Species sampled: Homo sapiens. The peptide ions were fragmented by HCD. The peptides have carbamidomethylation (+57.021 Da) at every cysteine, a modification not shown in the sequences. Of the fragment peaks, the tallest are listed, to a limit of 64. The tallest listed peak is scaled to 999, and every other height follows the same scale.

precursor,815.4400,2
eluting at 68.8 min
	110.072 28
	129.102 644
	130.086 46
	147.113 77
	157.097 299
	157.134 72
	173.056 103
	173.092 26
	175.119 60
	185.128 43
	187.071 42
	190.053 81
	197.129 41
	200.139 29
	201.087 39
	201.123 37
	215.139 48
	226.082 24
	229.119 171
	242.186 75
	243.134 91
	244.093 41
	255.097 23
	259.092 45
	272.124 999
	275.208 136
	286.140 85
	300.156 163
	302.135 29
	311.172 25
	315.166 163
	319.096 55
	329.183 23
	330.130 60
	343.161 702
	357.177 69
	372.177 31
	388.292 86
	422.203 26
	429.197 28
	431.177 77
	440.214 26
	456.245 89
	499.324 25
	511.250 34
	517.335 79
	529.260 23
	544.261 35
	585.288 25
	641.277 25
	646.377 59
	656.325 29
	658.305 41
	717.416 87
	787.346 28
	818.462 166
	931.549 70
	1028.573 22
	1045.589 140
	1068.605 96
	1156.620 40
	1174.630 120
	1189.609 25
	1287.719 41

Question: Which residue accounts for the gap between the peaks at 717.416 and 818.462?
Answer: The residue mass of threonine (T) is 101.048, which matches the gap of 101.046.

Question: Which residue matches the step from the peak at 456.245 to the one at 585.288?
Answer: The distance between the peaks is 129.043, which fits the residue mass of glutamate (E), 129.043.

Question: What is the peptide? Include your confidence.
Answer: (carb)-LDALENLTAEELKK (near certain, 99%)

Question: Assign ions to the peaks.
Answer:
* 129.102 = a1+
* 130.086 = y1-NH3+
* 147.113 = y1+
* 157.097 = b1+
* 157.134 = int(AL-CO)
* 173.092 = int(TA)
* 185.128 = int(AL)
* 187.071 = int(DA)
* 197.129 = int(LT-H2O)
* 201.087 = int(AE)
* 215.139 = int(LT)
* 226.082 = int(EN-H2O)
* 242.186 = int(LK)
* 243.134 = int(LE)
* 244.093 = int(EN)
* 259.092 = int(EE)
* 272.124 = b2+
* 275.208 = y2+
* 300.156 = int(DAL)
* 302.135 = int(TAE)
* 311.172 = int(NLT-H2O)
* 315.166 = a3+
* 329.183 = int(NLT)
* 330.130 = int(AEE)
* 343.161 = b3+
* 357.177 = int(LEN)
* 372.177 = int(EEL)
* 388.292 = y3+
* 429.197 = int(DALE)
* 431.177 = int(TAEE)
* 456.245 = b4+
* 499.324 = y4-H2O+
* 517.335 = y4+
* 585.288 = b5+
* 646.377 = y5+
* 717.416 = y6+
* 818.462 = y7+
* 931.549 = y8+
* 1028.573 = y9-NH3+
* 1045.589 = y9+
* 1156.620 = y10-H2O+
* 1174.630 = y10+
* 1287.719 = y11+

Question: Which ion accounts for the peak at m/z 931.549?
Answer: m/z 931.549 is labelled y8+, which refers to the last 8 residues (LTAEELKK), charge 1+.

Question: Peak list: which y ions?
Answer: y1, y2, y3, y4, y5, y6, y7, y8, y9, y10 and y11.